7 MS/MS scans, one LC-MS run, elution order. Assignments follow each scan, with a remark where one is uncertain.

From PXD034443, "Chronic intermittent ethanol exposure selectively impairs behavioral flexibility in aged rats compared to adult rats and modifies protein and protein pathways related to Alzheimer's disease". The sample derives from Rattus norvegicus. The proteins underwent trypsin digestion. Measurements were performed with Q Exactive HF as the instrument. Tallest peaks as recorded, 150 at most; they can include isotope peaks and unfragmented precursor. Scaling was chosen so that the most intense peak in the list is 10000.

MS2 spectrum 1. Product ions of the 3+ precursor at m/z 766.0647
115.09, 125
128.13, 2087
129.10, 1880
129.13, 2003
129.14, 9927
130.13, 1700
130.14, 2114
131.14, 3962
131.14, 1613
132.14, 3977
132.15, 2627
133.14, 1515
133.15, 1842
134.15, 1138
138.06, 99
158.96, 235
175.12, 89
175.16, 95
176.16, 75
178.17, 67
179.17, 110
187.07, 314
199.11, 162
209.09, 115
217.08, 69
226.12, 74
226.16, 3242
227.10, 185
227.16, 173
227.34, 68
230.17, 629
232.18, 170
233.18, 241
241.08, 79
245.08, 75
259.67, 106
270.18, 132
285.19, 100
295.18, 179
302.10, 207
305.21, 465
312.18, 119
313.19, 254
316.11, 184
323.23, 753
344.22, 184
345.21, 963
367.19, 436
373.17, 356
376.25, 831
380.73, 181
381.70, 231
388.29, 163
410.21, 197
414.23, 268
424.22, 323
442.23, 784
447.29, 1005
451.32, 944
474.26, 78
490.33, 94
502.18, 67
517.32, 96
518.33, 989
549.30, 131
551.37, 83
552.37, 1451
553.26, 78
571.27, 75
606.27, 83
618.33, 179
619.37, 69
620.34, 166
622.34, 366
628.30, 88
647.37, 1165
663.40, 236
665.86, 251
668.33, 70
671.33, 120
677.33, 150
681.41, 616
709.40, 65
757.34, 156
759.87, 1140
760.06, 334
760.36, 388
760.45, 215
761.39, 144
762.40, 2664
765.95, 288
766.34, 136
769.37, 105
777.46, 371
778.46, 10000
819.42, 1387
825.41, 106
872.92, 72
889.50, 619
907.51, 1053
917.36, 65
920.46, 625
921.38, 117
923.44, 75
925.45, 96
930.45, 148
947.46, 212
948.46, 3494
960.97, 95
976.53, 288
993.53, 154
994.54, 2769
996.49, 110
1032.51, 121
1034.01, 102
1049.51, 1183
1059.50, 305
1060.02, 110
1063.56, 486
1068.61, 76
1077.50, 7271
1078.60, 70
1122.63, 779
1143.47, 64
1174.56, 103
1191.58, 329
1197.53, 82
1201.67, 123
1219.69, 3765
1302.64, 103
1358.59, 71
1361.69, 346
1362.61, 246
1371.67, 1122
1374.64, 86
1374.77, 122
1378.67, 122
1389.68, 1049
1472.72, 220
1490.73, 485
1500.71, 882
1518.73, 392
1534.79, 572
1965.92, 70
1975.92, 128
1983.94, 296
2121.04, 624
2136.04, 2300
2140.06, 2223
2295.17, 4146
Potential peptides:
1. AAAEDGEEPK[TMTpro]SEPETK[TMTpro] - 0.90
Monoisotopic mass: 2295.1727 Da; Error: -0.2 ppm; Share of listed intensity explained: 51%; Protein's organism: Rattus norvegicus; Order taken from the database: A1-K10
Assigned peaks:
ion	m/z
y(1)	451.32
y(2)	552.37
y(3)	681.41
y(4)	778.46
y(5)	907.51
y(6)	994.54
b(10)	1302.64
b(11)	1389.68
b(12)	1518.73
b(12)(2+)	759.87
b(14)(2+)	872.92
b(15)(2+)	923.44
y(3)-H2O	663.40
y(4)-H2O	760.45
y(4)-H2O(2+)	380.73
y(5)-H2O	889.50
y(6)-H2O	976.53
b(11)-H2O	1371.67
b(12)-H2O	1500.71
a(2)	115.09
a(11)	1361.69
a(12)	1490.73
p-H2O(3+)	760.06
internal EDG	302.10
internal AED	316.11
intact tag	305.21
reporter ion	128.13
reporter ion	129.13
reporter ion	129.14
reporter ion	130.13
reporter ion	130.14
reporter ion	131.14
reporter ion	131.14
reporter ion	132.14
reporter ion	132.15
reporter ion	133.14
reporter ion	133.15
reporter ion	134.15
b(12)(2+) 13C	760.36

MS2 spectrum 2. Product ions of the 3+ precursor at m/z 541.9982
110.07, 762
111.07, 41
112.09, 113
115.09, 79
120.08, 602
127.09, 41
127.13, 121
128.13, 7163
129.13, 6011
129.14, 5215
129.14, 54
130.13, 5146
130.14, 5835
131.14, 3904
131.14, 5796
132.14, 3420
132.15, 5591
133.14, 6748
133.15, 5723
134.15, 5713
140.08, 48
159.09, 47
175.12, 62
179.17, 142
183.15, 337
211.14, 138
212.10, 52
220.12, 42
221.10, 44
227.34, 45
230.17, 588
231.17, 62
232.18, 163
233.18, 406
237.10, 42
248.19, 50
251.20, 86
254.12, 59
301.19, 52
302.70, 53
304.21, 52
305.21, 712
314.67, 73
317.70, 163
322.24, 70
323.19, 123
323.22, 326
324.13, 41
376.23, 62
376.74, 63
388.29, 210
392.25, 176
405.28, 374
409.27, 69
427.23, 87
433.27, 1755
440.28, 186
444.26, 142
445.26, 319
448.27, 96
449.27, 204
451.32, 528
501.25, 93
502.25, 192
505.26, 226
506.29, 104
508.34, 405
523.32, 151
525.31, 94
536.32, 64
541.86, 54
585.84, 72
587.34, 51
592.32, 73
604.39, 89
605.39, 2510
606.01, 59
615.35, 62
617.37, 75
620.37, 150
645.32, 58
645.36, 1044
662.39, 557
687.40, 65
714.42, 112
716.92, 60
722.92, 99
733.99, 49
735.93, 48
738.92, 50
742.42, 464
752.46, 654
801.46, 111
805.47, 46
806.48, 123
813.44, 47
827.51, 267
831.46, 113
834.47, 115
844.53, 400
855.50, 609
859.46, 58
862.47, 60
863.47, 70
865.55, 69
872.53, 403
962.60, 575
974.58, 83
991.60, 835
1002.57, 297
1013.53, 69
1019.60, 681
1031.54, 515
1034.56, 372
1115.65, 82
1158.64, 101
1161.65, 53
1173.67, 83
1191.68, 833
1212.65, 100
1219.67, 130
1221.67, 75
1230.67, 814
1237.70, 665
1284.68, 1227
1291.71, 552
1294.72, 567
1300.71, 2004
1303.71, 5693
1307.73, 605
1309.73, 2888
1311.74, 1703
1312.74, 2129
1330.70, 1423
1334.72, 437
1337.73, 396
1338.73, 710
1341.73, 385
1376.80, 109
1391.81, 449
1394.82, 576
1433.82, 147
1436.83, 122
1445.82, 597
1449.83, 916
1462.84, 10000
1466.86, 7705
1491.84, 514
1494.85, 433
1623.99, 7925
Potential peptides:
1. [TMTpro]-SNRPIFPGK[TMTpro] - 0.99
Monoisotopic mass: 1622.9754 Da; Error: -1.6 ppm; Share of listed intensity explained: 62%; Order taken from the database: none
Assigned peaks:
ion	m/z
y(1)	451.32
y(2)	508.34
y(3)	605.39
y(4)	752.46
y(4)(2+)	376.74
y(5)	865.55
y(5)(2+)	433.27
y(6)	962.60
b(1)	392.25
b(2)	506.29
b(3)	662.39
b(5)	872.53
b(6)	1019.60
b(8)	1173.67
b(8)(2+)	587.34
b(3)-NH3	645.36
b(3)-NH3(2+)	323.19
b(4)-NH3	742.42
b(5)-NH3	855.50
b(6)-NH3	1002.57
a(5)	844.53
a(6)	991.60
p-NH3(3+)	536.32
p	1623.99
imm. R-NH3	112.09
imm. F	120.08
intact tag	305.21
reporter ion	127.13
reporter ion	128.13
reporter ion	129.13
reporter ion	129.14
reporter ion	129.14
reporter ion	130.13
reporter ion	130.14
reporter ion	131.14
reporter ion	131.14
reporter ion	132.14
reporter ion	132.15
reporter ion	133.14
reporter ion	133.15
reporter ion	134.15

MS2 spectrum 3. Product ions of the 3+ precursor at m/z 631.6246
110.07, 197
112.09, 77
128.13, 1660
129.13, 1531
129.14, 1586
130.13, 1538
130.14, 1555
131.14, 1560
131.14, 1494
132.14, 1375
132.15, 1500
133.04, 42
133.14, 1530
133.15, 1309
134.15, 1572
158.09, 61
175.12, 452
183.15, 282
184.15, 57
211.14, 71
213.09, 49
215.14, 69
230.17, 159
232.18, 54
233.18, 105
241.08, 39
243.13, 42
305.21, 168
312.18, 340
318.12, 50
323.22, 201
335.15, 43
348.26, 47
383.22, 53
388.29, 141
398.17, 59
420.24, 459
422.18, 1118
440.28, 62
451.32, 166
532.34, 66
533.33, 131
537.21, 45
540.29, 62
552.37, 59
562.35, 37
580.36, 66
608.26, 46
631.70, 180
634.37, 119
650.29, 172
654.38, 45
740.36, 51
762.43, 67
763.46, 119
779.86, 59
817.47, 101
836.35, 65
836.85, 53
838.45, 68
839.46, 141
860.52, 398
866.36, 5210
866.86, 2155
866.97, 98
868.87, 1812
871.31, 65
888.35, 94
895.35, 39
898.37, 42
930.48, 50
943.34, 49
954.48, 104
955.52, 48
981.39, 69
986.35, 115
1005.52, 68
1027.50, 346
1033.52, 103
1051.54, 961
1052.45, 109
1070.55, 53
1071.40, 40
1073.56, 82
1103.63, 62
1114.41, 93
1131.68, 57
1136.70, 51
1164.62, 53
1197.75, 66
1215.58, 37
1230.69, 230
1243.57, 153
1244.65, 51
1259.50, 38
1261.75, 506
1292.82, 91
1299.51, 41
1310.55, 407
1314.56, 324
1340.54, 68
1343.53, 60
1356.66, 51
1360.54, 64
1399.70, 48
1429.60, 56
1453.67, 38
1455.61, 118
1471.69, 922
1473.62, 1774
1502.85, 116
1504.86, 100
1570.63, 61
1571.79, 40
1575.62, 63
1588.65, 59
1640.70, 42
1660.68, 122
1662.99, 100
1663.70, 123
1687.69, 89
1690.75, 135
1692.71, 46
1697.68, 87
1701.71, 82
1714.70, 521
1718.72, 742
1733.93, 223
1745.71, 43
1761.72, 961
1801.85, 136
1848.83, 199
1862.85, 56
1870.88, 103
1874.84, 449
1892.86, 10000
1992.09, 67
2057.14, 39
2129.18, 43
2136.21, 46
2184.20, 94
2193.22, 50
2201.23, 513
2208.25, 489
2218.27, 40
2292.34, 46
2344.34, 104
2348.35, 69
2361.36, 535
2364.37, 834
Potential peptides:
1. [TMTpro]-DLTQQDSELDSC[Carbamidomethyl]R with a sodium ion in place of a proton (+21.982 Da); the site is not settled - 0.90
Protein's organism: Rattus norvegicus
Assigned peaks:
ion	m/z
y(1)	175.12
y(2)	335.15
y(3)	422.18
y(4)	537.21
y(5)	650.29
y(7)	866.36
y(10)	1259.50
y(11)	1360.54
y(12)	1473.62
b(1)	420.24
b(2)	533.33
b(3)	634.37
b(4)	762.43
b(6)	1027.50
b(8)	1243.57
b(9)	1356.66
b(10)	1471.69
y(1)-NH3	158.09
y(2)-NH3	318.12
y(8)-NH3	986.35
y(9)-NH3	1114.41
y(12)-H2O	1455.61
b(10)-H2O	1453.67
b(12)-NH3	1701.71
a(8)	1215.58
p	1892.86
imm. R-NH3	112.09
imm. C(cam)	133.04
intact tag	305.21
reporter ion	128.13
reporter ion	129.13
reporter ion	129.14
reporter ion	130.13
reporter ion	130.14
reporter ion	131.14
reporter ion	131.14
reporter ion	132.14
reporter ion	132.15
reporter ion	133.14
reporter ion	133.15
reporter ion	134.15

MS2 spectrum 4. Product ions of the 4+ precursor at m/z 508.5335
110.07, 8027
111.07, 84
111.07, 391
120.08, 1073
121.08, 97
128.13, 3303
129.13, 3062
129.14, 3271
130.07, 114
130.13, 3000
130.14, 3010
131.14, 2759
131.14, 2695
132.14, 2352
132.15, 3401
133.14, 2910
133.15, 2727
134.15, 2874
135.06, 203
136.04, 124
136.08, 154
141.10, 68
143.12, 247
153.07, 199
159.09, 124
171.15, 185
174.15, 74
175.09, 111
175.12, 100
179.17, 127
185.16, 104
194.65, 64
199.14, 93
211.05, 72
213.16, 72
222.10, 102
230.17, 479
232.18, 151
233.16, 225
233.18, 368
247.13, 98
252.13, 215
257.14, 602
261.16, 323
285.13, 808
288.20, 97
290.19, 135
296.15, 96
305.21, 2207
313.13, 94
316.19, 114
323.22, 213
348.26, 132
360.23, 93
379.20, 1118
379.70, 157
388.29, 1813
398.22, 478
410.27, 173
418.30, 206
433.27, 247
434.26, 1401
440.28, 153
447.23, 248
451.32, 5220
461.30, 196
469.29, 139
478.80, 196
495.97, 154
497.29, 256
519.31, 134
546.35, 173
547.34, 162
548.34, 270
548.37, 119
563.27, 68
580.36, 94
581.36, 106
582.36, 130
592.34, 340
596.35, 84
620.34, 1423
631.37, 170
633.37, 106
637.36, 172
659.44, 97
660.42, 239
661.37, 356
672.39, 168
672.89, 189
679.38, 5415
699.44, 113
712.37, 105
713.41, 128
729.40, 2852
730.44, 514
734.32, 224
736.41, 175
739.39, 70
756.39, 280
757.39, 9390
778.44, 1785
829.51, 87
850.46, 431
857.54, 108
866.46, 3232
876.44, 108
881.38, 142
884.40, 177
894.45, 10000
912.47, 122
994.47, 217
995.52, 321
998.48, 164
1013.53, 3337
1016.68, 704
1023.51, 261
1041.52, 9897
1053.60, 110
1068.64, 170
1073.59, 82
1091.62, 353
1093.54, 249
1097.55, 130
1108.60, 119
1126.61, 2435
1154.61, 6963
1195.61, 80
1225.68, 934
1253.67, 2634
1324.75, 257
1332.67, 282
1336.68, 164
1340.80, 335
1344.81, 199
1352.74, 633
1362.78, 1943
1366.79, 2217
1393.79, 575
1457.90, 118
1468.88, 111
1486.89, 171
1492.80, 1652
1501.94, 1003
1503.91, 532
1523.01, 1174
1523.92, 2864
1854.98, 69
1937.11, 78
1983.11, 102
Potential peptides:
1. [TMTpro]-EWHHFLVVN[Ammonia-loss]MK[TMTpro] - 0.90
Monoisotopic mass: 2030.1057 Da; Error: -0.4 ppm; Share of listed intensity explained: 81%; Order taken from the database: none
Assigned peaks:
ion	m/z
y(1)	451.32
y(2)	582.36
y(3)	679.38
y(4)	778.44
b(1)	434.26
b(2)	620.34
b(3)	757.39
b(3)(2+)	379.20
b(4)	894.45
b(5)	1041.52
b(6)	1154.61
b(7)	1253.67
b(8)	1352.74
y(3)-H2O	661.37
b(3)-H2O	739.39
b(4)-H2O	876.44
b(5)-H2O	1023.51
a(2)	592.34
a(3)	729.40
a(4)	866.46
a(5)	1013.53
a(6)	1126.61
a(7)	1225.68
a(8)	1324.75
internal VV-CO	171.15
internal LV-CO	185.16
internal VV	199.14
internal LV	213.16
internal FL-CO	233.16
internal HF-CO	257.14
internal FL	261.16
internal HF	285.13
internal FLV	360.23
internal HFL	398.22
internal HFLV	497.29
imm. H	110.07
imm. F	120.08
imm. W	159.09
intact tag	305.21
reporter ion	128.13
reporter ion	129.13
reporter ion	129.14
reporter ion	130.13
reporter ion	130.14
reporter ion	131.14
reporter ion	131.14
reporter ion	132.14
reporter ion	132.15
reporter ion	133.14
reporter ion	133.15
reporter ion	134.15
imm. H 13C	111.07
imm. F 13C	121.08
b(3)(2+) 13C	379.70

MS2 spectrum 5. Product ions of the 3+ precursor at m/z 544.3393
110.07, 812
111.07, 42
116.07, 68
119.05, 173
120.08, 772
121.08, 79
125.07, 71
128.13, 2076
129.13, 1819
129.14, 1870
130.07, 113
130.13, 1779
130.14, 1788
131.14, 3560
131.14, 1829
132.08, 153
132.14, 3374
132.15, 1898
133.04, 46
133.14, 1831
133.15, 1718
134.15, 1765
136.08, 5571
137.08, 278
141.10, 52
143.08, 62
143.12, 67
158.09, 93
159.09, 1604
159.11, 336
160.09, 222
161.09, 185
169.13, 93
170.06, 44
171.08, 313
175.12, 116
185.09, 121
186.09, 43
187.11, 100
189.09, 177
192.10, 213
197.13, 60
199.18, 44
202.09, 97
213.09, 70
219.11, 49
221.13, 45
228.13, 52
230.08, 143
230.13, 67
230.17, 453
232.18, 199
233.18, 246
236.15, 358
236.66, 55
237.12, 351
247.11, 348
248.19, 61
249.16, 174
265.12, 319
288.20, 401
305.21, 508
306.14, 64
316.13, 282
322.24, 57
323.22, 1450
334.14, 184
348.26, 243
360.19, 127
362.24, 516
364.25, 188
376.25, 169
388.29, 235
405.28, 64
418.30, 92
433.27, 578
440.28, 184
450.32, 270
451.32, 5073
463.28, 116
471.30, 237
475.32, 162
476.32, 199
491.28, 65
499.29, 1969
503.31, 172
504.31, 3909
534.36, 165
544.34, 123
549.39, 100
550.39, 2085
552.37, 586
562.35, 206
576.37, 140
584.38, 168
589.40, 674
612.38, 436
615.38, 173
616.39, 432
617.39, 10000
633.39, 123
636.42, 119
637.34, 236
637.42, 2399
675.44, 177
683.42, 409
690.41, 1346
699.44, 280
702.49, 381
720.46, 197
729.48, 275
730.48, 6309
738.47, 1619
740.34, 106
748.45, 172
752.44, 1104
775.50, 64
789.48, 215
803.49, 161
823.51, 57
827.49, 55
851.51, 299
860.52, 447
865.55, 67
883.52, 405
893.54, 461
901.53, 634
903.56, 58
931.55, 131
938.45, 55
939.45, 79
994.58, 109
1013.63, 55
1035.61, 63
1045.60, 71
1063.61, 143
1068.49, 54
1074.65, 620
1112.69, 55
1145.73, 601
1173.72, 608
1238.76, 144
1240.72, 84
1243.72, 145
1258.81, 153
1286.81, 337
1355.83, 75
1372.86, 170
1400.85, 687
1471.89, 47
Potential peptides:
1. [TMTpro]-GAALIYTSVK[TMTpro] - 0.99
Monoisotopic mass: 1629.9951 Da; Error: +0.6 ppm; Share of listed intensity explained: 75%; Order taken from the database: none
Assigned peaks:
ion	m/z
y(1)	451.32
y(2)	550.39
y(3)	637.42
y(4)	738.47
y(5)	901.53
b(1)	362.24
b(2)	433.27
b(3)	504.31
b(4)	617.39
b(5)	730.48
b(6)	893.54
b(7)	994.58
y(4)-H2O	720.46
y(5)-H2O	883.52
y(6)-NH3(2+)	499.29
b(8)-H2O	1063.61
a(2)	405.28
a(3)	476.32
a(4)	589.40
a(5)	702.49
p(3+)	544.34
internal AA	143.08
internal SV-CO	159.11
internal TS-CO	161.09
internal TS-H2O	171.08
internal SV	187.11
internal TS	189.09
internal YT-CO	237.12
internal YT-H2O	247.11
internal YT	265.12
imm. Y	136.08
intact tag	305.21
reporter ion	128.13
reporter ion	129.13
reporter ion	129.14
reporter ion	130.13
reporter ion	130.14
reporter ion	131.14
reporter ion	131.14
reporter ion	132.14
reporter ion	132.15
reporter ion	133.14
reporter ion	133.15
reporter ion	134.15
imm. Y 13C	137.08

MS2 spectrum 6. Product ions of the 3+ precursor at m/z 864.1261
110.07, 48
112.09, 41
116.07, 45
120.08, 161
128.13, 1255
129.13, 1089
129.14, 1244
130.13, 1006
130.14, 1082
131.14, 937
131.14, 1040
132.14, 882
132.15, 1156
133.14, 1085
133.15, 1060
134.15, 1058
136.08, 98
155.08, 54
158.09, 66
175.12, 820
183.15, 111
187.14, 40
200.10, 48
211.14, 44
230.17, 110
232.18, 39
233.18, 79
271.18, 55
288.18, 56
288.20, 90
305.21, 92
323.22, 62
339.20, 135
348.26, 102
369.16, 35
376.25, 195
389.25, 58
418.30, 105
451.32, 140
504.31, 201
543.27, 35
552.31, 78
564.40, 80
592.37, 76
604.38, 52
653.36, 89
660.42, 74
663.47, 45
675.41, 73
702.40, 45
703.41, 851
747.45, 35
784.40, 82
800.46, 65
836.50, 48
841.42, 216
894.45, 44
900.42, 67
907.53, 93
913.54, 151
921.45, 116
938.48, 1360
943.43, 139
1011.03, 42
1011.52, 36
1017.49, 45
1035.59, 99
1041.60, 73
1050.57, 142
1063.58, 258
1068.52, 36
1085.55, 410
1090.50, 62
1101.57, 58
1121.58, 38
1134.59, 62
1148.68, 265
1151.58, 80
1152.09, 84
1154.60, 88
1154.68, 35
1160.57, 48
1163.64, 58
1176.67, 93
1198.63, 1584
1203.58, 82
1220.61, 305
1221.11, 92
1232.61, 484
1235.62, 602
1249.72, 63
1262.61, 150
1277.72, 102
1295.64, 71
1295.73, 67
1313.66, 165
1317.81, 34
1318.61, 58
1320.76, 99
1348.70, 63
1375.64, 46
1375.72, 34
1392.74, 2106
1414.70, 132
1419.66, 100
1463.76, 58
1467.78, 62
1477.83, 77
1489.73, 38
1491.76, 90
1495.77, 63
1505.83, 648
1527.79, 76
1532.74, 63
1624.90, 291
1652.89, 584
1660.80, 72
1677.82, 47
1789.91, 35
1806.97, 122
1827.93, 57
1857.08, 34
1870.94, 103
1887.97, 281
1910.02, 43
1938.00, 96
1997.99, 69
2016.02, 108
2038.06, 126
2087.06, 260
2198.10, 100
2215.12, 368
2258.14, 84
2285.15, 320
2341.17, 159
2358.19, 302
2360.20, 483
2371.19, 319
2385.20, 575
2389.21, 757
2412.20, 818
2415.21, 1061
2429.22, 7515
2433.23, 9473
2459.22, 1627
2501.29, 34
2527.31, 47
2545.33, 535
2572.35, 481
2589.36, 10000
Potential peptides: unidentified

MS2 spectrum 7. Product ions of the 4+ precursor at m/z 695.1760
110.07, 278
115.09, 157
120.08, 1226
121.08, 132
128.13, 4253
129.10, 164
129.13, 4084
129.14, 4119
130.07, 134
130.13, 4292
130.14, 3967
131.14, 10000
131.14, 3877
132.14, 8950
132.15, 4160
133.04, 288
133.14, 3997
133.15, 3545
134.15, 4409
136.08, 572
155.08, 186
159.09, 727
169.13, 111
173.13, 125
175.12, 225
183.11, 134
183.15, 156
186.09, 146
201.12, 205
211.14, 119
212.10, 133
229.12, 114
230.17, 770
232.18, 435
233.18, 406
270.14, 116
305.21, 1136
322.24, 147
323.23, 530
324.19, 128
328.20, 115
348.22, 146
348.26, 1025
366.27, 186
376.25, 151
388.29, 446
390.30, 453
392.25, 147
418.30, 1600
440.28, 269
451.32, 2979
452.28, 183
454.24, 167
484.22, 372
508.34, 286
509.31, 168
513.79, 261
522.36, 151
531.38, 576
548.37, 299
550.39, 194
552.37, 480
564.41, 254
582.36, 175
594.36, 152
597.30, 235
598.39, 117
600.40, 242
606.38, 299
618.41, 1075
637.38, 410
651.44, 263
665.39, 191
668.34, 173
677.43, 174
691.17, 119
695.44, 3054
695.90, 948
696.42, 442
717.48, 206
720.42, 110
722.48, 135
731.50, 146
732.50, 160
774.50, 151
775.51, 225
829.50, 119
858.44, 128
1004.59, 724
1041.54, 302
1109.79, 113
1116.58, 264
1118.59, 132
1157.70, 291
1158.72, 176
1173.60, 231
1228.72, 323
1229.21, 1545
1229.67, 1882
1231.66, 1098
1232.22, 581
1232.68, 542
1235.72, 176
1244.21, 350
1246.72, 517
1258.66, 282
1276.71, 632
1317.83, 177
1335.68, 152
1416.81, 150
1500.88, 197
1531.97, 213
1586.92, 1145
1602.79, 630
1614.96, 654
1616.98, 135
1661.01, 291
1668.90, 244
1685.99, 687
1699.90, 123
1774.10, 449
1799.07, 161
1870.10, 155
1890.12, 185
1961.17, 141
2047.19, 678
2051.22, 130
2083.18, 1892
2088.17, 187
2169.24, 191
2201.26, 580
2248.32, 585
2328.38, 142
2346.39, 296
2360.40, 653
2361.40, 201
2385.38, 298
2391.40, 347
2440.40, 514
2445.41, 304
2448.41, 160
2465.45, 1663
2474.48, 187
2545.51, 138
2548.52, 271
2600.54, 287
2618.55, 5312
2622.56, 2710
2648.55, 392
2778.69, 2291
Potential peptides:
1. [TMTpro]-ILSISADIETIGEILK[TMTpro]K[TMTpro] + a sodium ion in place of a proton (+21.982 Da) (site open) - 0.90
Assigned peaks:
ion	m/z
y(1)	451.32
y(4)	1109.79
y(6)	1317.83
y(8)	1531.97
y(9)	1661.01
y(10)	1774.10
y(13)	2047.19
y(16)	2360.40
b(1)	418.30
b(2)	531.38
b(3)	618.41
b(4)	731.50
b(7)	1004.59
b(9)	1246.72
b(13)	1668.90
b(3)-H2O	600.40
b(9)-H2O	1228.72
a(1)	390.30
intact tag	305.21
reporter ion	128.13
reporter ion	129.13
reporter ion	129.14
reporter ion	130.13
reporter ion	130.14
reporter ion	131.14
reporter ion	131.14
reporter ion	132.14
reporter ion	132.15
reporter ion	133.14
reporter ion	133.15
reporter ion	134.15
y(16) 13C	2361.40